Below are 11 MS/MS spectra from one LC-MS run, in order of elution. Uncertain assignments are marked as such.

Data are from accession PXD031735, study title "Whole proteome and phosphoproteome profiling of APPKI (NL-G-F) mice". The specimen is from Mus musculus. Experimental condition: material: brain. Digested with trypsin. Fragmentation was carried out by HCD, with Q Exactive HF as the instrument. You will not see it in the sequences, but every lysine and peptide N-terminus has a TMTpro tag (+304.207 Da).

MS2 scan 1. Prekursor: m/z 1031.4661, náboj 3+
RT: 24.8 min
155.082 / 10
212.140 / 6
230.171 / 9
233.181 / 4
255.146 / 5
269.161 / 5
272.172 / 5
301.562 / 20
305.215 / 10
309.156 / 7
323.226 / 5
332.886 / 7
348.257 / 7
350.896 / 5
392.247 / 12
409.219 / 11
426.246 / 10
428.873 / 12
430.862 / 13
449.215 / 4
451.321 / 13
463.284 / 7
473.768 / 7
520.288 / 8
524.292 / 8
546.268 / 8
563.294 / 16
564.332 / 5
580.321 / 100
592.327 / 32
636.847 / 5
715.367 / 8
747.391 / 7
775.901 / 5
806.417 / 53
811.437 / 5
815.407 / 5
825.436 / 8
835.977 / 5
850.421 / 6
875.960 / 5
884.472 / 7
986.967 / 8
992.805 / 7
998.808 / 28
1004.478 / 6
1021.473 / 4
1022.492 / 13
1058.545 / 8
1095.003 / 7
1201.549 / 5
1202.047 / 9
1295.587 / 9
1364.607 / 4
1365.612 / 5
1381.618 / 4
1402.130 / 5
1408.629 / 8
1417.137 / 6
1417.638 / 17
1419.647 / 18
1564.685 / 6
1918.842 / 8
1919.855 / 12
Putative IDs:
1. SAEPTREPGAEAES(+79.97)GSESEPEPGPGPR picked at isotope +1 (0.90)
2. SAEPTREPGAEAESGS(+79.97)ESEPEPGPGPR picked at isotope +1 (0.05)
Marked peaks, taking the likeliest candidate: 155.08 = int. PG; 255.15 = y(2)-NH3; 272.17 = y(2); 305.22 = intact tag; 309.16 = int. PGPG; 392.25 = b(1); 409.22 = y(4)-NH3; 426.25 = y(4); 463.28 = b(2); 473.77 = b(6) 2+; 563.29 = y(6)-NH3; 564.33 = a(3); 580.32 = y(6); 592.33 = b(3); 715.37 = b(11) 2+; 806.42 = y(8); 815.41 = b(13) 2+; 1004.48 = y(10)-H2O; 1022.49 = y(10); 1058.55 = b(7)-NH3; 1201.55 = y(24)-H3PO4 2+; 1202.05 = y(24)-H3PO4 2+ 13C; 1295.59 = y(13); 1364.61 = y(14)-H3PO4; 1365.61 = y(14)-H3PO4 13C; 1564.69 = y(16)-H3PO4; 1918.84 = y(20)-H3PO4; 1919.86 = y(20)-H3PO4 13C

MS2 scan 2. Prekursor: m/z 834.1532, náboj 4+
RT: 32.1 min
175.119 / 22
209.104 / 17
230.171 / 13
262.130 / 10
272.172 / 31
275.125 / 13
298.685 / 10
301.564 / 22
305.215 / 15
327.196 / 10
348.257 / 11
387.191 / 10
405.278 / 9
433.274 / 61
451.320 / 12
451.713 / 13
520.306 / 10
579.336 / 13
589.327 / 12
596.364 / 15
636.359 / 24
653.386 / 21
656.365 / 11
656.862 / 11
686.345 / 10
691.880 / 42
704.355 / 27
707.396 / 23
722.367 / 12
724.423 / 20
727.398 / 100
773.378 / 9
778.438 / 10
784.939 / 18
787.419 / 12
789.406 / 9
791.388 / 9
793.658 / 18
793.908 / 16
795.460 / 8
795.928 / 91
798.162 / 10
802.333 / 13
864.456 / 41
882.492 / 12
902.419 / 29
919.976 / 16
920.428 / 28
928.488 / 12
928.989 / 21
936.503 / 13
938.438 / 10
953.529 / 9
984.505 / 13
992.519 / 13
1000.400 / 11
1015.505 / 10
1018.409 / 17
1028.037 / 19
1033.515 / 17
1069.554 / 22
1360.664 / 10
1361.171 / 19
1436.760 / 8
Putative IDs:
1. QSS(+79.97)DSELM(+15.99)AQQHHAASTGLASAAGPARPR picked at isotope +1 (0.80)
2. QSSDS(+79.97)ELM(+15.99)AQQHHAASTGLASAAGPARPR picked at isotope +1 (0.15)
Marked peaks, taking the likeliest candidate: 175.12 = y(1); 209.10 = int. HA; 272.17 = y(2); 275.13 = int. HH; 298.69 = y(5) 2+; 305.22 = intact tag; 327.20 = y(6) 2+; 405.28 = a(1); 433.27 = b(1); 520.31 = b(2); 579.34 = y(5)-NH3; 589.33 = b(3)-H3PO4; 596.36 = y(5); 636.36 = y(6)-NH3; 653.39 = y(6); 656.37 = y(14) 2+; 656.86 = y(14) 2+ 13C; 691.88 = y(15) 2+; 704.36 = b(4)-H3PO4; 707.40 = y(7)-NH3; 724.42 = y(7); 727.40 = y(16) 2+; 778.44 = y(8)-NH3; 787.42 = y(17)-NH3 2+; 791.39 = b(5)-H3PO4; 795.46 = y(8); 795.93 = y(17) 2+; 802.33 = b(4); 864.46 = y(18) 2+; 882.49 = y(9); 919.98 = y(19)-NH3 2+; 920.43 = b(6)-H3PO4; 928.49 = y(19) 2+; 928.99 = y(19) 2+ 13C; 936.50 = y(10)-NH3; 938.44 = y(27) 3+; 953.53 = y(10); 992.52 = y(20) 2+; 1000.40 = b(6)-H2O; 1018.41 = b(6); 1028.04 = y(21) 2+; 1033.52 = b(7)-H3PO4; 1436.76 = y(16)-NH3

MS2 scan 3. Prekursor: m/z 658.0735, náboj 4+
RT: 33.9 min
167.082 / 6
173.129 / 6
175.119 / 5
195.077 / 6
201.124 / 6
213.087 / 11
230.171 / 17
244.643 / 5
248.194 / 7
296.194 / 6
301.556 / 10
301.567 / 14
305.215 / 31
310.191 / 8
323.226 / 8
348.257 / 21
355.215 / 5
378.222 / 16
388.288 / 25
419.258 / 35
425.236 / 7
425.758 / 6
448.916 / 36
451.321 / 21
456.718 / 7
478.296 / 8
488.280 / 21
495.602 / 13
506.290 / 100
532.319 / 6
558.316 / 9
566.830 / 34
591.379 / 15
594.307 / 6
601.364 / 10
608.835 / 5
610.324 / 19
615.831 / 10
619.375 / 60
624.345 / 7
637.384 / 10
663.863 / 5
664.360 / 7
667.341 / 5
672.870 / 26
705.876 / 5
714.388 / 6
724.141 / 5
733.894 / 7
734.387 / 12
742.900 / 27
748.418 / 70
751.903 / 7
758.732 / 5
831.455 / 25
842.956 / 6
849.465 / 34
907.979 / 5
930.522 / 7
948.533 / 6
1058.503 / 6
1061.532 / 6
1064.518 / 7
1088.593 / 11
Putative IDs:
1. NSLETVGT(+79.97)PDS(+79.97)GRGRGEK picked at isotope +1 (0.99)
Marked peaks: 173.13 = int. SL-CO; 201.12 = int. SL; 213.09 = int. PD; 305.22 = intact tag; 310.19 = y(3)-H2O 2+; 355.22 = y(7) 3+; 419.26 = b(1); 425.76 = y(5) 2+; 451.32 = y(1); 478.30 = a(2); 488.28 = b(2)-H2O; 506.29 = b(2); 532.32 = y(7) 2+; 566.83 = y(8)-H3PO4 2+; 591.38 = a(3); 601.36 = b(3)-H2O; 619.38 = b(3); 624.35 = y(9)-H3PO4 2+; 637.38 = y(3); 672.87 = y(10)-H3PO4 2+; 748.42 = b(4); 831.46 = b(5)-H2O; 849.47 = b(5); 930.52 = b(6)-H2O; 948.53 = b(6); 1088.59 = b(8)-H3PO4

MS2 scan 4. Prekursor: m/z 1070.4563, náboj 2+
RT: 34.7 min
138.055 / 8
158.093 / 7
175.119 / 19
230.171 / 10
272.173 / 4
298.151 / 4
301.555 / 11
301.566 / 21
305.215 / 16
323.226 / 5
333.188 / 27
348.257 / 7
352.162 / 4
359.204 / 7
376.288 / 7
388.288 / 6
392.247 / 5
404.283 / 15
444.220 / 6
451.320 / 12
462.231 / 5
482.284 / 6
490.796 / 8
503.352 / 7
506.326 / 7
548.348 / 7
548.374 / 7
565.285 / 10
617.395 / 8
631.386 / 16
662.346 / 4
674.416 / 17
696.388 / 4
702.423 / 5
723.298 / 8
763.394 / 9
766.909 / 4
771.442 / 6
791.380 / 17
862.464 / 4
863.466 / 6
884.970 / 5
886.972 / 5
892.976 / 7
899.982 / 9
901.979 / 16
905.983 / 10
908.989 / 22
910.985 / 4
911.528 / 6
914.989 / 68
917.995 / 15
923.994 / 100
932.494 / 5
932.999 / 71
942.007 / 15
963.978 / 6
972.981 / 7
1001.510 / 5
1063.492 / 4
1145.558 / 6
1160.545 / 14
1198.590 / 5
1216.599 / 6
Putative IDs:
1. SRT(+79.97)AS(+79.97)GSS(+79.97)VTSLEGTR (0.40)
2. SRT(+79.97)AS(+79.97)GS(+79.97)SVTSLEGTR (0.25)
3. SRT(+79.97)ASGS(+79.97)S(+79.97)VTSLEGTR (0.15)
Marked peaks, taking the likeliest candidate: 158.09 = y(1)-NH3; 175.12 = y(1); 305.22 = intact tag; 333.19 = y(3); 392.25 = b(1); 444.22 = y(4)-H2O; 462.23 = y(4); 548.35 = b(2); 631.39 = b(3)-H3PO4; 662.35 = y(6); 702.42 = b(4)-H3PO4; 763.39 = y(7); 862.46 = y(8)

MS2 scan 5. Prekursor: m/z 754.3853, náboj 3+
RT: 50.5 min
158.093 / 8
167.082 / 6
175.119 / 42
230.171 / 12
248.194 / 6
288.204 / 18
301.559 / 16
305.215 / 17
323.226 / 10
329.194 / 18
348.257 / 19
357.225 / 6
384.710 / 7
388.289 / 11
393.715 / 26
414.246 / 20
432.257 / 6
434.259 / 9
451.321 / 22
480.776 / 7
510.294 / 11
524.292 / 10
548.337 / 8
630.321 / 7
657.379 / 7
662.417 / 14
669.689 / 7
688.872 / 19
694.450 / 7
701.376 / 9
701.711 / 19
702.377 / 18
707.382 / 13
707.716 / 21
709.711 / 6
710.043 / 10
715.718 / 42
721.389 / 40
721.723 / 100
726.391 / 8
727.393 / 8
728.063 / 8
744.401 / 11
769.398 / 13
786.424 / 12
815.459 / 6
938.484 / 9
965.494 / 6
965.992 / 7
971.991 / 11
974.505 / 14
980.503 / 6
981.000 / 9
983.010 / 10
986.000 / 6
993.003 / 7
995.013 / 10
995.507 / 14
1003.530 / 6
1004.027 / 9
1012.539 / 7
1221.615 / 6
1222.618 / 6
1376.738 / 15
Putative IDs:
1. EREIQSITDESRGS(+79.97)IR picked at isotope +1 (0.55)
2. EREIQSITDES(+79.97)RGSIR picked at isotope +1 (0.35)
Marked peaks, taking the likeliest candidate: 158.09 = y(1)-NH3; 175.12 = y(1); 288.20 = y(2); 305.22 = intact tag; 329.19 = y(6)-H3PO4 2+; 357.23 = y(3)-H3PO4; 393.72 = y(7)-H3PO4 2+; 414.25 = y(4)-H3PO4; 434.26 = b(1); 480.78 = b(5) 2+; 524.29 = b(6) 2+; 657.38 = y(6)-H3PO4; 688.87 = b(9) 2+; 702.38 = b(3)-NH3; 721.39 = precursor-H3PO4 3+; 721.72 = precursor-H3PO4 3+ 13C; 786.42 = y(7)-H3PO4; 815.46 = b(4)-NH3; 1376.74 = b(9)

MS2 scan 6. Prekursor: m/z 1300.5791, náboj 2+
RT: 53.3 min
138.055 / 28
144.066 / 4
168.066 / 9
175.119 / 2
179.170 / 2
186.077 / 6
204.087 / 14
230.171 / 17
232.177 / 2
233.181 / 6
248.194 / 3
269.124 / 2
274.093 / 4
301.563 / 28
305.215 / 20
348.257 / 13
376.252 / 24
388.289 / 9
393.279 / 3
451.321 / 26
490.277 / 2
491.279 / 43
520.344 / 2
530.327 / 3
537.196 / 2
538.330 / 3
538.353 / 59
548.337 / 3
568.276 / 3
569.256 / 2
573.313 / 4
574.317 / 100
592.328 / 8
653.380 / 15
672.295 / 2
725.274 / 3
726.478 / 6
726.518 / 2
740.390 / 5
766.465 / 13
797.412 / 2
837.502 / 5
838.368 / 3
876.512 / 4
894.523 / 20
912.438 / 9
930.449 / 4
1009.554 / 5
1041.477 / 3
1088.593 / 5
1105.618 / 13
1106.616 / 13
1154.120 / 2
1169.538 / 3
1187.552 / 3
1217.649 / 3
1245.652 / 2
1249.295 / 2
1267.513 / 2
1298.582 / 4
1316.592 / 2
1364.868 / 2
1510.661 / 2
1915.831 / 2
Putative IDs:
1. ADT(+79.97)PS(+79.97)GDEQEPN(+0.98)GALDSK (0.80)
2. ADT(+79.97)PS(+79.97)GDEQEPNGALDSK picked at isotope +1 (0.10)
Marked peaks, taking the likeliest candidate: 305.22 = intact tag; 348.26 = a(1); 376.25 = b(1); 451.32 = y(1); 491.28 = b(2); 520.34 = y(2)-H2O; 538.35 = y(2); 569.26 = int. PN(+0.98)GALD; 574.32 = b(3)-H3PO4; 653.38 = y(3); 672.30 = b(3); 766.47 = y(4); 837.50 = y(5); 838.37 = b(5)-H3PO4; 876.51 = y(6)-H2O; 894.52 = y(6); 1009.55 = y(7); 1088.59 = y(8)-H2O; 1267.51 = b(9)-H3PO4

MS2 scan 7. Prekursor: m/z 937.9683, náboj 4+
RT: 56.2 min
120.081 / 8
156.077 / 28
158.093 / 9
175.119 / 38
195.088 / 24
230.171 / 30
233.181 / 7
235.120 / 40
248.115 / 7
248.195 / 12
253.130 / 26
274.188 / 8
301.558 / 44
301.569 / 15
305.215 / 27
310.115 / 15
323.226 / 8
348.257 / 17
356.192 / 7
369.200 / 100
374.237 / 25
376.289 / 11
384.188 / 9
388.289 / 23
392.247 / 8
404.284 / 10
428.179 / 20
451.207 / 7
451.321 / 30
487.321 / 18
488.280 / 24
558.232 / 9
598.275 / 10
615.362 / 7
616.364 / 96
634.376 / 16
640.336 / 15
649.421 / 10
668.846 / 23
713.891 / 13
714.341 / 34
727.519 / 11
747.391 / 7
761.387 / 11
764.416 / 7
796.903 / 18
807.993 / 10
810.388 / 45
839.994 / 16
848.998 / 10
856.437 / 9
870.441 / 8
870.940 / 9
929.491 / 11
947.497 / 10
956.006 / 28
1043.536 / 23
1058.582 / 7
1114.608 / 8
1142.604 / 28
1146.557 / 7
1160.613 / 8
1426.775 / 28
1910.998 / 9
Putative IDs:
1. S(+79.97)LEPSENVHGAGGAFPASQTPSKPASADGHR picked at isotope +1 (0.98)
Marked peaks: 120.08 = F immonium; 158.09 = y(1)-NH3; 175.12 = y(1); 195.09 = int. HG; 305.22 = intact tag; 310.12 = int. DGH; 369.20 = y(3); 384.19 = int. PASQ; 428.18 = int. PSEN; 487.32 = b(2)-H3PO4; 616.36 = b(3)-H3PO4; 640.34 = b(9)-H3PO4 2+; 668.85 = b(10)-H3PO4 2+; 713.89 = y(11) 2+; 714.34 = b(3); 761.39 = b(13)-H3PO4 2+; 764.42 = y(12) 2+; 796.90 = b(14)-H3PO4 2+; 810.39 = y(8); 870.44 = b(15)-H3PO4 2+; 870.94 = b(15)-H3PO4 2+ 13C; 929.49 = b(6)-H3PO4; 947.50 = y(16)-NH3 2+; 956.01 = y(16) 2+; 1043.54 = b(7)-H3PO4; 1142.60 = b(8)-H3PO4; 1426.78 = y(11); 1911.00 = y(16)

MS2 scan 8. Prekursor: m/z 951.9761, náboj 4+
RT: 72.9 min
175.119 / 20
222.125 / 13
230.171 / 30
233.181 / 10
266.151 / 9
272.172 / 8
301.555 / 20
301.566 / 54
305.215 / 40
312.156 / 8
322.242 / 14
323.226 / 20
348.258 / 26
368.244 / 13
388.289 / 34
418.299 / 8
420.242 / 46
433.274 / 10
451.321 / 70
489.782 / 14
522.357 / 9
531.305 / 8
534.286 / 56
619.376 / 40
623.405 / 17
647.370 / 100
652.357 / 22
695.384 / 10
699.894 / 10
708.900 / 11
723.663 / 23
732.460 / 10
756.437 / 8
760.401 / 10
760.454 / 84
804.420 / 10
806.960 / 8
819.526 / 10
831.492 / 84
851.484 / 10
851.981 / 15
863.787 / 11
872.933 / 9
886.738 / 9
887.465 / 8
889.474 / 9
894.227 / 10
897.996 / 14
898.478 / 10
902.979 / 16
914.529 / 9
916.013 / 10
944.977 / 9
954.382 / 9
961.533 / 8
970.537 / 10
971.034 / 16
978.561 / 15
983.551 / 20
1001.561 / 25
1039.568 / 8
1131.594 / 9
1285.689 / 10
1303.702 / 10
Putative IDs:
1. DNIIATS(+79.97)PVDSNHQQATLLSHTSSS(+79.97)QRK picked at isotope +1 (0.30)
2. DNIIATS(+79.97)PVDSNHQQATLLSHTSS(+79.97)SQRK picked at isotope +1 (0.20)
3. DNIIATS(+79.97)PVDSNHQQATLLSHTS(+79.97)SSQRK picked at isotope +1 (0.15)
Marked peaks, taking the likeliest candidate: 305.22 = intact tag; 312.16 = int. PVD; 368.24 = y(3) 2+; 420.24 = b(1); 451.32 = y(1); 489.78 = y(6)-H3PO4 2+; 534.29 = b(2); 619.38 = a(3); 647.37 = b(3); 652.36 = y(9)-H3PO4 2+; 708.90 = y(10)-H3PO4 2+; 732.46 = a(4); 760.45 = b(4); 831.49 = b(5); 851.48 = y(13)-H3PO4 2+; 851.98 = y(13)-H3PO4 2+ 13C; 914.53 = b(6)-H2O; 978.56 = y(6)-H3PO4; 1001.56 = b(7)-H3PO4; 1303.70 = y(9)-H3PO4

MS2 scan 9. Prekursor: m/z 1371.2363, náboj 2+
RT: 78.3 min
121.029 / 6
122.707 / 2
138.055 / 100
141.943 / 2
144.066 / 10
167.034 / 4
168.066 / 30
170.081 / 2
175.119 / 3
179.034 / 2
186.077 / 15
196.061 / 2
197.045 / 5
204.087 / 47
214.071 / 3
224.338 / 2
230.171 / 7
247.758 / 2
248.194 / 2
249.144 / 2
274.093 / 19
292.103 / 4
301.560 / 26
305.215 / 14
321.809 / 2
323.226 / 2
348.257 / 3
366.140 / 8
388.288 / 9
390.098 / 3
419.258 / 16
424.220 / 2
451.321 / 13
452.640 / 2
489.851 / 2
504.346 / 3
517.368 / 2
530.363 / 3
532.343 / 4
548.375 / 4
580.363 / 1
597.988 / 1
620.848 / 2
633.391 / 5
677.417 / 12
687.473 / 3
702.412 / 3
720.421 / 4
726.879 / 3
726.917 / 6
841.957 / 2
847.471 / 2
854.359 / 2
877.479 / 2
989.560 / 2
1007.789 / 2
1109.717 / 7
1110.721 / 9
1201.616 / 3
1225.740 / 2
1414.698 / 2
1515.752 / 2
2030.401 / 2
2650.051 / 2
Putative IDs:
1. NLTSS(+79.97)SLNDISDKPEK picked at isotope +1 (0.40)
2. NLTSSS(+79.97)LNDISDKPEK picked at isotope +1 (0.30)
3. NLTSSSLNDIS(+79.97)DKPEK picked at isotope +1 (0.15)
Marked peaks, taking the likeliest candidate: 305.22 = intact tag; 419.26 = b(1); 451.32 = y(1); 504.35 = a(2); 532.34 = b(2); 580.36 = y(2); 633.39 = b(3); 677.42 = y(3); 702.41 = b(4)-H2O; 720.42 = b(4); 989.56 = b(7)-H3PO4; 1109.72 = y(4); 1110.72 = y(4) 13C

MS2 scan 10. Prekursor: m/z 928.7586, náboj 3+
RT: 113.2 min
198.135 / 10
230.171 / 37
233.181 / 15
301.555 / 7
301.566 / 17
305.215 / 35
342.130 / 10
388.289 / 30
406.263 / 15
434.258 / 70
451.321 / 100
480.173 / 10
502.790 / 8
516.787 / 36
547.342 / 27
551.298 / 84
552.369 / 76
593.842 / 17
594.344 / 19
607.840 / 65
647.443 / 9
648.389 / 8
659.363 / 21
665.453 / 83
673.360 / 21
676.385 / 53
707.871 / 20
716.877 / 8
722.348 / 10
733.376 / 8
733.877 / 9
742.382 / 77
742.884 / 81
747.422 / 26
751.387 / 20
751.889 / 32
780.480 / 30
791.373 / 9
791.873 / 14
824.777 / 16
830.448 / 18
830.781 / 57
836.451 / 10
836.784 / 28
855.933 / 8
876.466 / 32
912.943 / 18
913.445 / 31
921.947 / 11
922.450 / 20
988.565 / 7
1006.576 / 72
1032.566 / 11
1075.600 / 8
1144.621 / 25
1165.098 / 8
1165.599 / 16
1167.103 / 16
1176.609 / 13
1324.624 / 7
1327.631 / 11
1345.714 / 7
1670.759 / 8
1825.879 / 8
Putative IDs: no confident match

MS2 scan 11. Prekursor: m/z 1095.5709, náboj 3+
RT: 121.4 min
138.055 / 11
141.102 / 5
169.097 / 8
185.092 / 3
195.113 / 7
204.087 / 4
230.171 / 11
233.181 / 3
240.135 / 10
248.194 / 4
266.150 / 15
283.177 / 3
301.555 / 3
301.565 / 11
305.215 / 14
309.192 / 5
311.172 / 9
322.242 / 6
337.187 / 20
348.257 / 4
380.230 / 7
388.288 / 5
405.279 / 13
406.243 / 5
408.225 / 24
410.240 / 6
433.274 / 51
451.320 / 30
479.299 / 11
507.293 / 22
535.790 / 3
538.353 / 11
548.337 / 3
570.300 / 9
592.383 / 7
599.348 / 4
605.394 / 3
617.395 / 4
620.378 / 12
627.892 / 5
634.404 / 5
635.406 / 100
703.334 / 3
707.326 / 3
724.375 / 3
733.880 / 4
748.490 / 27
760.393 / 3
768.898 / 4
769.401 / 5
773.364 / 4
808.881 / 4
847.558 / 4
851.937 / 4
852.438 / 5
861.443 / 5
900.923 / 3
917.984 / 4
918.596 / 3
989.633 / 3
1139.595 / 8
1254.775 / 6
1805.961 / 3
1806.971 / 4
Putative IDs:
1. QPS(+79.97)WERS(+79.97)PAASAPSLPPAAAVLPSK picked at isotope +1 (0.90)
Marked peaks: 141.10 = int. PA-CO; 169.10 = int. PA; 185.09 = int. PS; 195.11 = int. PP; 240.14 = int. PAA; 266.15 = int. PPA; 305.22 = intact tag; 311.17 = int. PAAA; 337.19 = int. PPAA; 405.28 = a(1); 408.23 = int. PPAAA; 410.24 = int. PAAAV; 433.27 = b(1); 451.32 = y(1); 507.29 = int. PPAAAV; 535.79 = b(6)-H3PO4 2+; 538.35 = y(2); 599.35 = b(3)-H3PO4; 617.40 = y(3)-H2O; 627.89 = y(10) 2+; 635.41 = y(3); 703.33 = b(9)-H3PO4 2+; 748.49 = y(4); 847.56 = y(5); 918.60 = y(6); 989.63 = y(7); 1254.78 = y(10)